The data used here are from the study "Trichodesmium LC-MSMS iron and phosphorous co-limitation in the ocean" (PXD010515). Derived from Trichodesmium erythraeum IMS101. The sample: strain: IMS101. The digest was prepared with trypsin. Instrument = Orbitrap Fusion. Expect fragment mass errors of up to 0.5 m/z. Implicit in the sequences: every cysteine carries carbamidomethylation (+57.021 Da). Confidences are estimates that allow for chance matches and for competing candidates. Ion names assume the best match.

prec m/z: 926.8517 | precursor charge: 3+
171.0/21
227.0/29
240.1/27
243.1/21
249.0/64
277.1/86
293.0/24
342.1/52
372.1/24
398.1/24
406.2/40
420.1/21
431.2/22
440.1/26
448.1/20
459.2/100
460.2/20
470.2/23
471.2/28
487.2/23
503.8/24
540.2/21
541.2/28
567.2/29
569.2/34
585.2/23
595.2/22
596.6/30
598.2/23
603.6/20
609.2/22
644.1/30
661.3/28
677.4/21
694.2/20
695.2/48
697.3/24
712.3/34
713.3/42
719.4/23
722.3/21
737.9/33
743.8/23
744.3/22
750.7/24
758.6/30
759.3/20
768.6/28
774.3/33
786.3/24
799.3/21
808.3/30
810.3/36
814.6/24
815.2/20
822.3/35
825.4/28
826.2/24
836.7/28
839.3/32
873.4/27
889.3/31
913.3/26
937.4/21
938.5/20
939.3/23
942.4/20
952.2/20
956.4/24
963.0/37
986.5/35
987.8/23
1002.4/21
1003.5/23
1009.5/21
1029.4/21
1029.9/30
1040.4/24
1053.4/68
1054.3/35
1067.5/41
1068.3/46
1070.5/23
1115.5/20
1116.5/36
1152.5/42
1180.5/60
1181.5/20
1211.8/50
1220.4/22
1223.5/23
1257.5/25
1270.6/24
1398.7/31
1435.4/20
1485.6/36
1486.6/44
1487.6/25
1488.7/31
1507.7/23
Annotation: 661.3 [y5], 774.3 [y6], 889.3 [y7], 1002.4 [y8], 1115.5 [y9], 695.2 [y12^2], 1485.6 [y13], 743.8 [y13^2], 243.1 [b2], 839.3 [b7], 420.1 [b7^2], 1067.5 [b9], 1180.5 [b10], 1003.5 [b18^2], 1270.6 [y11-NH3], 1181.5 [b10 isotope]
Best hit: IEKPEEIVEIIPTATLIDIQKEEK
Conf.: confident, 99%
Mods: none; Molecular formula: C125H212N28O42; Precursor mass error: +0.7 ppm; Explained intensity: 16%; Protein match: Methyltransferase type 11 (Tery_1479, Q115Q6); Order not shown by the fragments: I1-E2, K3-I7, V8-E9, T13-T15, Q20-K24